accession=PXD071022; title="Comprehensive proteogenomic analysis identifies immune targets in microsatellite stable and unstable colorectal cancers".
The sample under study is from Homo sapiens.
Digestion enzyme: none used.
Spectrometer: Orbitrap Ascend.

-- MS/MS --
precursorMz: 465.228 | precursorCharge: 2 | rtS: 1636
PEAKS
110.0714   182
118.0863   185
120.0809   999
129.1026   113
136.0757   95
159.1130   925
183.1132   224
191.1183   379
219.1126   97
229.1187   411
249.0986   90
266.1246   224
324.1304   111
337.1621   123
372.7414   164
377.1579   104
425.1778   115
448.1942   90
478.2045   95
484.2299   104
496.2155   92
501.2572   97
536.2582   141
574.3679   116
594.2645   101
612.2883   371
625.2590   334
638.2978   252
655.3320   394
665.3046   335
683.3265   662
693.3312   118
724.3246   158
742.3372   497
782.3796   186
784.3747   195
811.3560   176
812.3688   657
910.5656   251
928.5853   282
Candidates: {"FAQHQAEV": "confident, 99%"}
Modifications: none; Share of listed intensity explained: 52%; Cleavages seen: 6 of 7; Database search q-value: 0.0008; From protein: Chloride channel CLIC-like protein 1 (CLCC1, Q96S66); Protein positions: 237-244; Protein's organism: Homo sapiens; Precursor neutral mass: 928.441 Da; Order taken from the database: Q3-H4
Peak identities:
mz,ion
118.0863,y1
782.3796,y7
219.1126,b2
484.2299,b4
612.2883,b5
683.3265,b6
812.3688,b7
229.1187,y2-H2O
693.3312,y6-H2O
191.1183,a2
655.3320,a6
784.3747,a7
266.1246,internal QH
337.1621,internal AQH
110.0714,imm. H
120.0809,imm. F